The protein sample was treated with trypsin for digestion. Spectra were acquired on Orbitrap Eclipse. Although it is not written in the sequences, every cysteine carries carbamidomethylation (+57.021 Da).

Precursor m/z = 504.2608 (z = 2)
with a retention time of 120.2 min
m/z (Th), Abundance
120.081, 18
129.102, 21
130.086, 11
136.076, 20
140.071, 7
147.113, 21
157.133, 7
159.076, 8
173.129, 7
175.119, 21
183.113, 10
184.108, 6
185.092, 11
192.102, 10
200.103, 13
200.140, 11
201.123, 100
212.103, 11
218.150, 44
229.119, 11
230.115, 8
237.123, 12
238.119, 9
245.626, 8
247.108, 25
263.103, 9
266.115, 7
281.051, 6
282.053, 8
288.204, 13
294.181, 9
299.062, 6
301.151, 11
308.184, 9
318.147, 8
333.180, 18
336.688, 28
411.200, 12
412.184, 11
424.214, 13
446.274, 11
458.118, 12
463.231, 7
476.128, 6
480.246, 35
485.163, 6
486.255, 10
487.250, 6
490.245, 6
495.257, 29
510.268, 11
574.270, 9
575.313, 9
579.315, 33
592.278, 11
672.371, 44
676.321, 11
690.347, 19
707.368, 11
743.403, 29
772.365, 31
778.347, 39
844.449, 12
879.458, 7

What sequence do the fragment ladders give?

With a charge of 2+, the precursor at m/z 504.2608 amounts to 1006.507 Da as a neutral molecule.

Starting from water plus a proton (19.018), the y series reads from the C-terminus:
y1 147.113: +128.095 = K
y2 218.150: +71.037 = A
y3 333.180: +115.030 = D
y4 480.246: +147.066 = F
y5 579.315: +99.069 = V
y6 707.368: +128.053 = Q
y8 879.458: +172.090 = a gap (could be A + T, in either order)
Last y ion to whole peptide (MH+): 128.06 = Q

b series, read from the N-terminus, starting from a proton (1.007):
b2 230.115: +229.108 = a gap (could be Q + T, in either order)
b3 301.151: +71.036 = A

b 230.115 plus y 879.458 differs from the neutral mass plus two protons by 101.05 = T

QTAQVFDAK is the matched peptide, and its calculated mass is 1006.508 Da.

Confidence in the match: near certain, 99%
Explained peaks:
120.081 → Imm-F
129.102 → y1-H2O
130.086 → y1-NH3
147.113 → y1
200.103 → int AQ
200.140 → y2-H2O
201.123 → y2-NH3
212.103 → b2-H2O
218.150 → y2
230.115 → b2
263.103 → int FD
301.151 → b3
333.180 → y3
411.200 → b4-H2O
412.184 → b4-NH3
480.246 → y4
495.257 → p-H2O 2+
510.268 → b5-H2O
579.315 → y5
690.347 → y6-NH3
707.368 → y6
772.365 → b7-H2O
879.458 → y8